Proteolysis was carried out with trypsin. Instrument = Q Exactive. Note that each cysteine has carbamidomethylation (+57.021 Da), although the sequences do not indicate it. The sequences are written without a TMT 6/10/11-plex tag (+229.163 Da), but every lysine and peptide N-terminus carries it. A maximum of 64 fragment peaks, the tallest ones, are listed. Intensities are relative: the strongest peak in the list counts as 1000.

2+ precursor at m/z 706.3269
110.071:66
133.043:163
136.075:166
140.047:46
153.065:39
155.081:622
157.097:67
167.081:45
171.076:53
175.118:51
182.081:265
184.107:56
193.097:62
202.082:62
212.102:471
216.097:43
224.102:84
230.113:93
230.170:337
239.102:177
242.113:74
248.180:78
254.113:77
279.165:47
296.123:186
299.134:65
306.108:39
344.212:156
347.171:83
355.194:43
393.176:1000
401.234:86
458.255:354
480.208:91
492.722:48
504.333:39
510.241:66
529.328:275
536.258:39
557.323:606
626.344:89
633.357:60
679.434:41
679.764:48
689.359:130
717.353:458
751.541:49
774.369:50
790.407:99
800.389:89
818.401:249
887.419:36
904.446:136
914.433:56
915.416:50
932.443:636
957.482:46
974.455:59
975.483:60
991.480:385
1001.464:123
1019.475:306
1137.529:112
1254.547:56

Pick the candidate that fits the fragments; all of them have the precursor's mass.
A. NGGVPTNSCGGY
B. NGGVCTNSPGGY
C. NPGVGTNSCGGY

Candidate B: NGGVCTNSPGGY.

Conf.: 99%
Annotation: 393.176 is y_4, 932.443 is b_7, 155.081 is internal-PG, 557.323 is b_4, 212.102 is internal-PGG, 717.353 is b_5, 991.480 is a_8, 458.255 is b_3, 230.170 is intact tag, 1019.475 is b_8, 529.328 is a_4, 182.081 is y_1, 818.401 is b_6, 296.123 is y_3, 239.102 is y_2, 136.075 is immonium Y, 133.043 is immonium C(cam), 344.212 is b_1, 904.446 is a_7, 689.359 is a_5, 1001.464 is b_8-H2O, 790.407 is a_6, 480.208 is y_5, 800.389 is b_6-H2O, 401.234 is b_2, 224.102 is internal-SPG-H2O, 242.113 is internal-SPG, 157.097 is internal-GV, 299.134 is internal-NSP, 202.082 is internal-NS, 914.433 is b_7-H2O, 915.416 is b_7-NH3, 216.097 is internal-TN